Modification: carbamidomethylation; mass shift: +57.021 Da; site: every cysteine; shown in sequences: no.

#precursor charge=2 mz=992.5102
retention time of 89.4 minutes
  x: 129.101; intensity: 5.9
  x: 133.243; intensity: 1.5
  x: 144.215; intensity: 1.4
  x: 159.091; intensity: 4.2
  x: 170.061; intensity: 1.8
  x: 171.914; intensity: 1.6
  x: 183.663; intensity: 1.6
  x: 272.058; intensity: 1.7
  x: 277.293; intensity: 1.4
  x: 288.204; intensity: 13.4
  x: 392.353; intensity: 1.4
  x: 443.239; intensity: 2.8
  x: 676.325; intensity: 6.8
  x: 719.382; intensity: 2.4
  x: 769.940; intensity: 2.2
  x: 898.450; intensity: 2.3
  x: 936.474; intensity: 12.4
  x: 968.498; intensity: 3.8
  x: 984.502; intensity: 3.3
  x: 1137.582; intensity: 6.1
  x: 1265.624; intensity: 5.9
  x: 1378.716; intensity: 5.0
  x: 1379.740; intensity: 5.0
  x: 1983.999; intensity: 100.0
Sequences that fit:
1) KWQYLESIFIGSEDIR 0.90
Precursor mass error: -2.2 ppm
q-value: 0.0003
Protein: Male fertility factor kl5 (kl-5, Q5LJN5)
Residues: 1591-1606
Precursor neutral mass: 1983.006 Da
Order taken from the database: K1-Q3, E6-I8, F9-I10, G11-D14, I15-R16
Interpreted peaks:
1983.999 precursor+
288.204 y2+
936.474 y8+
676.325 y6+
1265.624 y11+
1378.716 y12+
159.091 imm W
443.239 b3+
719.382 b5+

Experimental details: Species of origin: Drosophila melanogaster. Proteolysis: trypsin. Measured on Q Exactive.